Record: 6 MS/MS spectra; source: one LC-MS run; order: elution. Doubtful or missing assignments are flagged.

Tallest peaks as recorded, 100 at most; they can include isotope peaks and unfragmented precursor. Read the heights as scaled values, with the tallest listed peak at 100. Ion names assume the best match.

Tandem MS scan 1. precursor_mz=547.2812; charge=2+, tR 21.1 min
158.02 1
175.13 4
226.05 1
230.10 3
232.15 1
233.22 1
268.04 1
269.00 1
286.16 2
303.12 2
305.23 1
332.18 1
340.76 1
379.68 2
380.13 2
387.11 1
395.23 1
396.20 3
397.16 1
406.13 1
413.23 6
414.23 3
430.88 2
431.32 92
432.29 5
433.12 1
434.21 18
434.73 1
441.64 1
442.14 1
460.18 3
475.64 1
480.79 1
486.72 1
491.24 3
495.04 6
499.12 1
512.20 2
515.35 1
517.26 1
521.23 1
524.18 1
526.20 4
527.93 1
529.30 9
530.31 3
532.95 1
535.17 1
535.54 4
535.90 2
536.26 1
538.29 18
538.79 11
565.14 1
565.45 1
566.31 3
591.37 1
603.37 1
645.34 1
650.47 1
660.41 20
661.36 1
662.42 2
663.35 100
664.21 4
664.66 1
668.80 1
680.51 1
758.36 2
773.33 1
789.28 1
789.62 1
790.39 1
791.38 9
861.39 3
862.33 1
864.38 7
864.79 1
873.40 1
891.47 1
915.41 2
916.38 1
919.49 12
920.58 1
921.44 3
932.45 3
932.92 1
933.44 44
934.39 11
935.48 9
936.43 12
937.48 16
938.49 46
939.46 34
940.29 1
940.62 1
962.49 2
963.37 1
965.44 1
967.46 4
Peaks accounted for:
175.13 → y1
431.32 → y3
660.41 → y6
434.21 → b1
491.24 → b2
663.35 → b4
791.38 → b5
919.49 → b6
286.16 → y2-NH3
413.23 → y3-H2O
529.30 → y4-NH3
538.29 → p-H2O++
432.29 → y3 M+1
661.36 → y6 M+1
664.21 → b4 M+1
920.58 → b6 M+1
Ranked matches:
* [+304.2071]-EGGDQQR (confidence 99%)
Mass error: -0.5 ppm
Explained intensity: 50%
From protein: Trypsin-like protease (KY5_1984c, A0A291Q5W9)
Position in protein: 174-180
Protein's organism: Streptomyces formicae
Precursor neutral mass: 1092.548 Da

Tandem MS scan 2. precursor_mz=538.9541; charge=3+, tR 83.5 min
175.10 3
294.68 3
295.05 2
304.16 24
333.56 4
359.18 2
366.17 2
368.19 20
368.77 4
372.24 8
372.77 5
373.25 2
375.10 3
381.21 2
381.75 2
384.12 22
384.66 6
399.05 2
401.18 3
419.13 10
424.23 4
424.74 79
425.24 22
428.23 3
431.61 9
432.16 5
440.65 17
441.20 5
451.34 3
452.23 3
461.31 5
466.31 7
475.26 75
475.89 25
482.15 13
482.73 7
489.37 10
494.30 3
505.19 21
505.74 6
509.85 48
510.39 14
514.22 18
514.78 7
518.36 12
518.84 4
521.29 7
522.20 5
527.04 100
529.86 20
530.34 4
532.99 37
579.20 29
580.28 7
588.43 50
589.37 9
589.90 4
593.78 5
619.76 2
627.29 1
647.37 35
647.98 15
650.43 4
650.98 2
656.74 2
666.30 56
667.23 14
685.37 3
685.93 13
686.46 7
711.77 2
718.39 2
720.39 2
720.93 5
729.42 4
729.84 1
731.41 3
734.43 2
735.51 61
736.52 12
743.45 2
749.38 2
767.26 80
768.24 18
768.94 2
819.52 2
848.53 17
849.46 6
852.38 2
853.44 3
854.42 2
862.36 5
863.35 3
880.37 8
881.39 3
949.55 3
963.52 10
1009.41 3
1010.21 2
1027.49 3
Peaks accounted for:
175.10 → y1
304.16 → y2
419.13 → y3
579.20 → y4
666.30 → y5
767.26 → y6
384.12 → y6++
880.37 → y7
440.65 → y7++
1027.49 → y8
514.22 → y8++
489.37 → b2
588.43 → b3
735.51 → b4
368.19 → b4++
848.53 → b5
424.74 → b5++
949.55 → b6
475.26 → b6++
518.84 → b7++
720.93 → b10++
401.18 → y3-H2O
505.19 → y8-H2O++
509.85 → b7-H2O++
647.37 → b9-H2O++
461.31 → a2
532.99 → p-H2O+++
580.28 → y4 M+1
589.37 → b3 M+1
667.23 → y5 M+1
736.52 → b4 M+1
768.24 → y6 M+1
849.46 → b5 M+1
881.39 → y7 M+1
Ranked matches:
* [+304.2071]-ALVFLTSC[+57.0215]DER (confidence 99%)
Mass error: -0.2 ppm
Explained intensity: 65%
From protein: Phytoene desaturase (KY5_7047c, A0A291QKT9)
Position in protein: 198-208
Protein's organism: Streptomyces formicae
Precursor neutral mass: 1613.840 Da

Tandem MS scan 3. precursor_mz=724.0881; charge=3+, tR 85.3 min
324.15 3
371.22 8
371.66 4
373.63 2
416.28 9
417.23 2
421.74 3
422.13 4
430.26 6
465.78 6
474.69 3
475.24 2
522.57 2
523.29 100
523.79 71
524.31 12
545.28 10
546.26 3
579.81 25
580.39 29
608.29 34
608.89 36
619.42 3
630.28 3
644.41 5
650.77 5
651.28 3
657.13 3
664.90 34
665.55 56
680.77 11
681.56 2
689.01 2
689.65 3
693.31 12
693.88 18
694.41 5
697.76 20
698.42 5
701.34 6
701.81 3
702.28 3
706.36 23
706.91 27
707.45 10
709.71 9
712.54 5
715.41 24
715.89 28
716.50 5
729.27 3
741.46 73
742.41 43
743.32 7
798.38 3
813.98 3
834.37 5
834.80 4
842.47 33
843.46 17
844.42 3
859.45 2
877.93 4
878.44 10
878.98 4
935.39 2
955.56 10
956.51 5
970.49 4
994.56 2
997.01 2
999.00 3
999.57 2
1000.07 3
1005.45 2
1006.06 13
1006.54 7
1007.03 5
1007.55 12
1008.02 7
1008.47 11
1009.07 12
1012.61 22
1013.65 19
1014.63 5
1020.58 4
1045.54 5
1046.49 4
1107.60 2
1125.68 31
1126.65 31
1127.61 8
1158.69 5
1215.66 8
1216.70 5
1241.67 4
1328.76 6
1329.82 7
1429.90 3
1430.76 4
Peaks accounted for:
416.28 → y4
545.28 → y5
644.41 → y6
741.46 → y7
842.47 → y8
955.56 → y9
1012.61 → y10
1125.68 → y11
859.45 → b5
1045.54 → b7
523.29 → b7++
1158.69 → b8
579.81 → b8++
1215.66 → b9
608.29 → b9++
1328.76 → b10
664.90 → b10++
1429.90 → b11
715.89 → b11++
878.44 → b14++
706.36 → b11-H2O++
619.42 → a3
417.23 → y4 M+1
546.26 → y5 M+1
742.41 → y7 M+1
843.46 → y8 M+1
956.51 → y9 M+1
1046.49 → b7 M+1
1216.70 → b9 M+1
Ranked matches:
* [+304.2071]-RGEVLADLGLTPVEIAGR (confidence 65%)
* [+304.2071]-RGEVLADIGLTPVEIAGR (confidence 30%)
I/L variants: identical fragment masses.
Precursor neutral mass: 2169.242 Da

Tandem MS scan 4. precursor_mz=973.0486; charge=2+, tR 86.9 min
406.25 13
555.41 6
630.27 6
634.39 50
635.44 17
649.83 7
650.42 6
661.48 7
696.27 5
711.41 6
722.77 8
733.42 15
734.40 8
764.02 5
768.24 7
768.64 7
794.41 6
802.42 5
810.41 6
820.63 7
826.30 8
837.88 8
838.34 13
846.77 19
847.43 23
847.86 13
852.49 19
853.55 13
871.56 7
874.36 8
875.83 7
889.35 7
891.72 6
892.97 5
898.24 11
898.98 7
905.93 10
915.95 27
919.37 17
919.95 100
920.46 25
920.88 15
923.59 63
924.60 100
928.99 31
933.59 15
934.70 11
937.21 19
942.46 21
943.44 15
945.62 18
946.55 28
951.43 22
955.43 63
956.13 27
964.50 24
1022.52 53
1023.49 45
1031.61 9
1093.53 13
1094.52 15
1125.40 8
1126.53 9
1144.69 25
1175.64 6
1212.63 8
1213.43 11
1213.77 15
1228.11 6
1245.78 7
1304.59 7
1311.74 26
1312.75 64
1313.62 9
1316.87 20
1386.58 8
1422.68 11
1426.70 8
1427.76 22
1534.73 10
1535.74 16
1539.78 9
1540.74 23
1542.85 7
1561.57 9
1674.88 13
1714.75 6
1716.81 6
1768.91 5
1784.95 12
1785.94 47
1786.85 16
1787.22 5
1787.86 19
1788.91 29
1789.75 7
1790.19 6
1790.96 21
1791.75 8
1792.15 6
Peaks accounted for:
555.41 → y5
852.49 → y8
923.59 → y9
1212.63 → y12
1311.74 → y13
1426.70 → y14
1539.78 → y15
406.25 → b1
634.39 → b3
733.42 → b4
820.63 → b5
1022.52 → b7
1093.53 → b8
802.42 → b5-H2O
889.35 → b6-H2O
1542.85 → b13-H2O
635.44 → b3 M+1
734.40 → b4 M+1
853.55 → y8 M+1
Ranked matches:
* [+304.2071]-TLDVSSDAPLSAVLPR (confidence 99%)
Mass error: -1.3 ppm
Explained intensity: 20%
From protein: Malonyl CoA-acyl carrier protein transacylase (KY5_7337, A0A291QLM9)
Position in protein: 950-965
Protein's organism: Streptomyces formicae
Precursor neutral mass: 1944.083 Da

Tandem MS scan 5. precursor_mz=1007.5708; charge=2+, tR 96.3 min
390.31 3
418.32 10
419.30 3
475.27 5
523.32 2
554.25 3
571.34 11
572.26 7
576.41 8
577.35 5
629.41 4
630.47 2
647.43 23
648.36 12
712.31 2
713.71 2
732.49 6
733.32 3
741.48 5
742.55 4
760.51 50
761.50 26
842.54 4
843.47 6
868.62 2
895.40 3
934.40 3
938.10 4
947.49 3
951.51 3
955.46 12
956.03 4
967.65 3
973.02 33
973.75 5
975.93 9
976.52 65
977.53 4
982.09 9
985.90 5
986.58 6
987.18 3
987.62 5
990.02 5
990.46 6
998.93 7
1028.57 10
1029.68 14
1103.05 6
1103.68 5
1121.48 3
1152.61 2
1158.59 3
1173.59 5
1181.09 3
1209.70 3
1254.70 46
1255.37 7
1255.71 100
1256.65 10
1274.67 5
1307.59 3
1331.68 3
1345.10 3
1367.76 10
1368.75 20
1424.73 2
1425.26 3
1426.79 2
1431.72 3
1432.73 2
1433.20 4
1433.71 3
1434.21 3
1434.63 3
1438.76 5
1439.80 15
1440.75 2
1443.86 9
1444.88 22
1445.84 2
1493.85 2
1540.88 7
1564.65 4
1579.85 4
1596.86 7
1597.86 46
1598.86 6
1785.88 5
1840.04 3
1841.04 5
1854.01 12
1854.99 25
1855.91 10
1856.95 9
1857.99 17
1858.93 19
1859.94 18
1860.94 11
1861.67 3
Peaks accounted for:
571.34 → y5
741.48 → y7
842.54 → y8
1028.57 → y9
1254.70 → y11
1367.76 → y12
1438.76 → y13
1596.86 → y15
418.32 → b1
475.27 → b2
576.41 → b3
647.43 → b4
760.51 → b5
986.58 → b7
1443.86 → b11
1540.88 → b12
1840.04 → b15
554.25 → y5-NH3
1579.85 → y15-NH3
629.41 → b4-H2O
1255.71 → b9-H2O
390.31 → a1
732.49 → a5
419.30 → b1 M+1
648.36 → b4 M+1
761.50 → b5 M+1
1256.65 → b9-H2O M+1
Ranked matches:
* [+304.2071]-LGTALPEWTGLPLGER (confidence 99%)
Mass error: +2.5 ppm
Explained intensity: 41%
From protein: N-acetylglucosamine-6P-responsive transcriptional repressor NagC, ROK family (KY5_0415, A0A291Q1N2)
Position in protein: 167-182
Protein's organism: Streptomyces formicae
Precursor neutral mass: 2013.127 Da

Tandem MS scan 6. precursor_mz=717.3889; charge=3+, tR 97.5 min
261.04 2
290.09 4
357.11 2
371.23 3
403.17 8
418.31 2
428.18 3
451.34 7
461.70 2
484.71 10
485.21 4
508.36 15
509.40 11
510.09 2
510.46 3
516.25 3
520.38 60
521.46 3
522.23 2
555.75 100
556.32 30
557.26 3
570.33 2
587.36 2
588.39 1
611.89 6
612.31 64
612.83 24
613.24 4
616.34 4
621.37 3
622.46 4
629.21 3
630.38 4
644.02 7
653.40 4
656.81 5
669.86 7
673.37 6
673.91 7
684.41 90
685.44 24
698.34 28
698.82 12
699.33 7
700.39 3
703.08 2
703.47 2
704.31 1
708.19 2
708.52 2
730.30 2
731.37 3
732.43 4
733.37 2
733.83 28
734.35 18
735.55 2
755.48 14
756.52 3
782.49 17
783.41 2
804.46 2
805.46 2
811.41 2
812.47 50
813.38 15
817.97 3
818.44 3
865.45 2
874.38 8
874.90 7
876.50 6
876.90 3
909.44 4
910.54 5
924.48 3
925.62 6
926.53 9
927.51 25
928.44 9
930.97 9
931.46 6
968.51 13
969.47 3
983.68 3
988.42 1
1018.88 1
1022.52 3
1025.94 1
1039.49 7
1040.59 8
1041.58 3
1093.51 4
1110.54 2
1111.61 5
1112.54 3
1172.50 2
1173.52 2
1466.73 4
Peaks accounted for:
290.09 → y2
403.17 → y3
516.25 → y4
587.36 → y5
684.41 → y6
755.48 → y7
812.47 → y8
927.51 → y9
1040.59 → y10
1111.61 → y11
556.32 → y11++
782.49 → b5
968.51 → b6
484.71 → b6++
1039.49 → b7
1110.54 → b8
612.83 → b9++
669.86 → b10++
698.34 → b11++
1466.73 → b12
733.83 → b12++
817.97 → b14++
874.38 → b15++
930.97 → b16++
570.33 → y5-NH3
622.46 → b3-H2O
520.38 → b7++ or y10++
685.44 → y6 M+1
756.52 → y7 M+1
783.41 → b5 M+1
813.38 → y8 M+1
928.44 → y9 M+1
969.47 → b6 M+1
1041.58 → y10 M+1
1112.54 → y11 M+1
Ranked matches:
* [+304.2071]-ATYAAWAALDGAPALLDR (confidence 99%)
Mass error: -2.0 ppm
Explained intensity: 56%
From protein: CAIB/BAIF family protein (KY5_1733, A0A291Q4T8)
Position in protein: 14-31
Protein's organism: Streptomyces formicae
Precursor neutral mass: 2149.145 Da

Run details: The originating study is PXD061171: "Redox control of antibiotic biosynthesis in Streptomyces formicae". Biological source: Streptomyces formicae. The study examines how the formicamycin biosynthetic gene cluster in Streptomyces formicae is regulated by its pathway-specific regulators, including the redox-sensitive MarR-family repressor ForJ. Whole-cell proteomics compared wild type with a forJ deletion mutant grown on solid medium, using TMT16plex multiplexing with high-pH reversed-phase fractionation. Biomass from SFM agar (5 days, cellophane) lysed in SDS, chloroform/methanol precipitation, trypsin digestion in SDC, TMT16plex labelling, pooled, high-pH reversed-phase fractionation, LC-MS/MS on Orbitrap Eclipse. Digested with trypsin. The measurements used Orbitrap Eclipse as the mass spectrometer and CID for fragmentation. MS2 resolution: low (0.5 m/z tolerance).